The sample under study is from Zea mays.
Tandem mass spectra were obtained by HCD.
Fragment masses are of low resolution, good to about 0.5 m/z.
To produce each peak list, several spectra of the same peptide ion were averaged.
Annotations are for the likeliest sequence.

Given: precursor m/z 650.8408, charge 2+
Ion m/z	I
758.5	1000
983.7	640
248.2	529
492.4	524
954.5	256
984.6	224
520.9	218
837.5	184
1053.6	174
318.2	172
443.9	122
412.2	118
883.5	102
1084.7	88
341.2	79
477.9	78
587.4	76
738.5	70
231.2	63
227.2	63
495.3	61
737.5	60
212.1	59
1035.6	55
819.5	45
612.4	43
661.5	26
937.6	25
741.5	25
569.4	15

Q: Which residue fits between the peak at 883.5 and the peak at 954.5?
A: Measured gap 71.0 versus residue mass 71.0: a match to alanine (A).

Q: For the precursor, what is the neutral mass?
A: From (m/z − 1.00728) × 2 we get 1299.667 Da.

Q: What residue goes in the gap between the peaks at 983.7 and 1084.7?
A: Gap 101.0: threonine (T), residue mass 101.0.

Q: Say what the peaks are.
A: {"y2 +TK": 248.2, "y6": 661.5, "y7 +P": 758.5, "y8^2 +K": 443.9, "y9 +P": 983.7, "y9^2": 492.4, "y10 +T": 1084.7, "b3 +SET": 318.2, "b8": 883.5, "b9 +A": 954.5, "b9^2": 477.9, "b10 +V": 1053.6, "y2-17": 231.2, "y7-17": 741.5, "b7-17": 737.5, "b9-17": 937.6, "b10-18": 1035.6, "a6": 612.4, "y9 isotope": 984.6}

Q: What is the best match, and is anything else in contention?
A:
1. SETPKPNEAVTK [almost certain, 99%]

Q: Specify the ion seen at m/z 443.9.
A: m/z 443.9, ion y8^2, the last 8 residues (KPNEAVTK), charge 2+.